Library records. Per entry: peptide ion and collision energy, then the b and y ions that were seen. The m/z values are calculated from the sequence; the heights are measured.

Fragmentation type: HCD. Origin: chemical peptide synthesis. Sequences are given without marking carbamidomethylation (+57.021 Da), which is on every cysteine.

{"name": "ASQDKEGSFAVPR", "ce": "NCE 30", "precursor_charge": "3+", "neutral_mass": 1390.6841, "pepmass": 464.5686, "productMz": [159.08, 175.12, 186.12, 272.17, 295.18, 371.24, 442.28, 495.77, 553.29, 589.35, 617.31, 660.83, 733.40, 803.35, 862.44], "height": [31, 27, 6, 78, 10, 45, 100, 17, 28, 29, 17, 35, 23, 15, 28], "label": ["b_2", "y_1", "y_3^2+", "y_2", "y_5^2+", "y_3", "y_4", "y_9^2+", "y_10^2+", "y_5", "y_11^2+", "y_12^2+", "y_7", "b_8", "y_8"]}

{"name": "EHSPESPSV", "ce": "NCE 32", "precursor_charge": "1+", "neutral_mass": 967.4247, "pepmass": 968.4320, "productMz": [205.12, 267.11, 302.17, 354.14, 389.20, 580.24, 615.30, 667.27, 702.33], "height": [10, 59, 79, 58, 36, 9, 100, 27, 43], "label": ["y_2", "b_2", "y_3", "b_3", "y_4", "b_5", "y_6", "b_6", "y_7"]}

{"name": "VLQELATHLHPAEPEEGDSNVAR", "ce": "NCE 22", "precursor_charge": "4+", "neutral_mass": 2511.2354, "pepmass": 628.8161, "productMz": [175.12, 213.16, 246.16, 273.65, 331.17, 345.22, 359.68, 424.20, 459.27, 512.94, 537.25, 546.30, 555.96, 571.82, 598.97, 656.32, 661.33, 685.33, 718.35, 720.39, 756.37, 767.37, 805.06, 833.43, 847.39, 897.95, 926.47, 983.98], "height": [9, 25, 36, 13, 7, 21, 14, 10, 23, 10, 11, 43, 39, 8, 24, 14, 21, 12, 63, 92, 26, 26, 11, 100, 23, 39, 14, 18], "label": ["y_1", "b_2", "y_2", "y_5^2+", "y_6^2+", "y_3", "y_7^2+", "y_8^2+", "y_4", "b_14^3+", "y_10^2+", "y_5", "b_15^3+", "b_10^2+", "b_16^3+", "b_18^3+", "y_6", "b_19^3+", "y_7", "b_13^2+", "b_21^3+", "y_21^3+", "y_22^3+", "b_15^2+", "y_8", "b_16^2+", "b_17^2+", "b_18^2+"]}

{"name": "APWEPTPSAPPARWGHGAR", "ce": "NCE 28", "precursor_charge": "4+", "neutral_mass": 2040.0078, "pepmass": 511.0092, "productMz": [169.10, 175.12, 355.18, 368.87, 453.91, 455.74, 484.22, 487.59, 504.27, 519.94, 552.79, 588.31, 631.83, 679.85, 680.36, 682.32, 779.41, 866.40, 937.44], "height": [3, 4, 4, 37, 37, 3, 16, 3, 49, 4, 100, 20, 30, 2, 47, 23, 10, 6, 7], "label": ["b_2", "y_1", "b_3", "y_10^3+", "y_13^3+", "y_8^2+", "b_4", "y_14^3+", "y_9^2+", "y_15^3+", "y_10^2+", "y_11^2+", "y_12^2+", "b_13^2+", "y_13^2+", "b_6", "y_15^2+", "b_8", "b_9"]}

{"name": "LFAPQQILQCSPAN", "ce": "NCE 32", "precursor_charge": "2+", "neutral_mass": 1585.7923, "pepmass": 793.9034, "productMz": [133.06, 204.10, 261.16, 301.15, 332.20, 388.18, 548.21, 676.27, 685.37, 789.36, 798.45, 911.53, 1255.61], "height": [18, 21, 19, 100, 9, 19, 10, 7, 16, 8, 24, 7, 7], "label": ["y_1", "y_2", "b_2", "y_3", "b_3", "y_4", "y_5", "y_6", "b_6", "y_7", "b_7", "b_8", "y_11"]}

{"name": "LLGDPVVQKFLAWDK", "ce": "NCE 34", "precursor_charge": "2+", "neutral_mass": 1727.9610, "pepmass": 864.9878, "productMz": [147.11, 227.18, 262.14, 284.20, 399.22, 448.22, 496.28, 518.28, 519.26, 567.82, 595.34, 617.35, 632.34, 665.88, 694.41, 723.39, 751.90, 779.41, 808.45, 822.47, 907.50, 950.57, 1035.56, 1097.64, 1134.63, 1210.72, 1233.70, 1281.76, 1330.75, 1445.78, 1502.80], "height": [30, 62, 54, 16, 35, 46, 7, 5, 42, 12, 12, 8, 24, 100, 7, 6, 13, 43, 13, 4, 42, 3, 41, 6, 58, 3, 11, 4, 62, 2, 22], "label": ["y_1", "b_2", "y_2", "b_3", "b_4", "y_3", "b_5", "y_8^2+", "y_4", "y_9^2+", "b_6", "y_10^2+", "y_5", "y_11^2+", "b_7", "y_12^2+", "y_13^2+", "y_6", "y_14^2+", "b_8", "y_7", "b_9", "y_8", "b_10", "y_9", "b_11", "y_10", "b_12", "y_11", "y_12", "y_13"]}

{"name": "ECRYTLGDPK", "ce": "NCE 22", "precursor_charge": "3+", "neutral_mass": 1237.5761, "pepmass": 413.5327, "productMz": [147.11, 244.17, 265.15, 355.65, 412.19, 416.21, 446.18, 475.26, 498.22, 529.30, 555.27, 609.24, 630.35, 710.29], "height": [6, 100, 2, 4, 3, 21, 1, 1, 13, 17, 1, 3, 4, 8], "label": ["y_1", "y_2", "y_5^2+", "b_5^2+", "b_6^2+", "y_4", "b_3", "y_8^2+", "b_8^2+", "y_5", "y_9^2+", "b_4", "y_6", "b_5"]}

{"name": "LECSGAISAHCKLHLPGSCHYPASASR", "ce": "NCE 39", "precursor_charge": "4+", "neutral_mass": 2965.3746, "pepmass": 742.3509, "productMz": [175.12, 243.13, 420.22, 491.26, 588.31, 645.29, 701.83, 751.37, 888.43, 1039.49, 1048.46, 1118.53, 1192.52, 1289.57, 1402.65, 1539.71], "height": [34, 19, 8, 6, 100, 23, 4, 24, 10, 4, 5, 4, 7, 37, 5, 4], "label": ["y_1", "b_2", "y_4", "y_5", "y_6", "y_12^2+", "y_13^2+", "y_7", "y_8", "y_18^2+", "y_9", "y_20^2+", "y_11", "y_12", "y_13", "y_14"]}

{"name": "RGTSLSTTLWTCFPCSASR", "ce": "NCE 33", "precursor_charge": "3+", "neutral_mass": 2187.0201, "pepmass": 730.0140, "productMz": [175.12, 262.15, 339.16, 420.22, 459.26, 515.29, 552.30, 580.25, 602.33, 602.82, 677.30, 703.37, 804.42, 824.37, 917.51, 984.40, 1085.45, 1103.58, 1204.63, 1271.53], "height": [32, 6, 26, 9, 6, 6, 18, 6, 11, 6, 100, 8, 26, 39, 66, 39, 41, 11, 7, 16], "label": ["y_1", "y_2", "y_6^2+", "y_4", "b_9^2+", "b_5", "b_10^2+", "y_5", "b_6", "b_11^2+", "y_6", "b_7", "b_8", "y_7", "b_9", "y_8", "y_9", "b_10", "b_11", "y_10"]}

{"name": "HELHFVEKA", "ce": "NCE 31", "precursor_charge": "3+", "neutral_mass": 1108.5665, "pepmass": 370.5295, "productMz": [218.15, 259.13, 267.11, 332.66, 347.19, 380.19, 382.20, 446.26, 446.72, 517.25, 593.33, 664.32], "height": [37, 56, 62, 44, 19, 61, 17, 11, 11, 100, 6, 21], "label": ["y_2", "b_4^2+", "b_2", "b_5^2+", "y_3", "b_3", "b_6^2+", "y_4", "b_7^2+", "b_4", "y_5", "b_5"]}

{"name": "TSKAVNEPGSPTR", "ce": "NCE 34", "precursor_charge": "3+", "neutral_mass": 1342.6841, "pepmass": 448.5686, "productMz": [175.12, 187.11, 189.09, 230.63, 259.14, 276.17, 301.17, 307.67, 317.18, 365.69, 373.22, 388.22, 460.25, 487.29, 517.27, 578.31, 601.33, 614.33, 621.83, 730.37, 743.37, 857.41, 1027.52], "height": [10, 6, 5, 1, 2, 3, 3, 63, 3, 3, 43, 9, 20, 10, 70, 1, 13, 100, 1, 10, 2, 2, 1], "label": ["y_1", "y_3^2+", "b_2", "y_4^2+", "y_5^2+", "y_2", "b_6^2+", "y_6^2+", "b_3", "b_7^2+", "y_3", "b_4", "y_4", "b_5", "y_5", "y_11^2+", "b_6", "y_6", "y_12^2+", "b_7", "y_7", "y_8", "y_10"]}

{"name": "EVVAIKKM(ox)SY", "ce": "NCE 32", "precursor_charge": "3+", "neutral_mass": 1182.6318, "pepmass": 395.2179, "productMz": [182.08, 229.12, 269.11, 336.67, 416.15, 428.73, 478.27, 527.80, 544.24, 672.34, 785.42, 856.46], "height": [76, 5, 14, 20, 13, 100, 54, 4, 34, 78, 22, 15], "label": ["y_1", "b_2", "y_2", "y_5^2+", "y_3", "y_7^2+", "y_8^2+", "y_9^2+", "y_4", "y_5", "y_6", "y_7"]}

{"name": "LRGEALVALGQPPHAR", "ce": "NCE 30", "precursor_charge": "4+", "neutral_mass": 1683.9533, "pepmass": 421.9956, "productMz": [175.12, 192.11, 240.64, 246.16, 264.15, 270.19, 289.16, 292.50, 320.69, 353.19, 381.70, 383.21, 438.25, 456.26, 473.76, 480.27, 523.30, 527.29, 577.32, 640.38, 705.38, 739.45, 762.40, 810.48, 875.48], "height": [4, 2, 3, 3, 1, 1, 38, 1, 2, 1, 6, 3, 7, 10, 4, 16, 1, 32, 100, 66, 3, 14, 21, 9, 2], "label": ["y_1", "y_3^2+", "y_4^2+", "y_2", "b_5^2+", "b_2", "y_5^2+", "y_8^3+", "b_6^2+", "y_6^2+", "y_7^2+", "y_3", "y_8^2+", "b_4", "y_9^2+", "y_4", "y_10^2+", "b_5", "y_5", "b_6", "y_6", "b_7", "y_7", "b_8", "y_8"]}

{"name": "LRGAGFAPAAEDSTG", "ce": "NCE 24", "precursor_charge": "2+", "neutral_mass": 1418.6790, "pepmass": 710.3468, "productMz": [177.09, 264.12, 270.19, 327.21, 337.19, 379.15, 385.72, 398.25, 421.24, 455.27, 456.76, 508.19, 521.28, 578.79, 579.23, 602.34, 622.31, 672.83, 673.38, 747.32, 770.43, 818.35, 841.47, 912.51, 965.42, 1022.44, 1041.55, 1150.50, 1156.57, 1243.61], "height": [21, 9, 3, 1, 1, 5, 4, 5, 9, 2, 15, 8, 14, 25, 4, 20, 32, 14, 100, 46, 3, 9, 20, 23, 1, 1, 19, 1, 17, 10], "label": ["y_2", "y_3", "b_2", "b_3", "b_7^2+", "y_4", "b_8^2+", "b_4", "b_9^2+", "b_5", "b_10^2+", "y_5", "b_11^2+", "b_12^2+", "y_6", "b_6", "b_13^2+", "b_14^2+", "b_7", "y_8", "b_8", "y_9", "b_9", "b_10", "y_10", "y_11", "b_11", "y_13", "b_12", "b_13"]}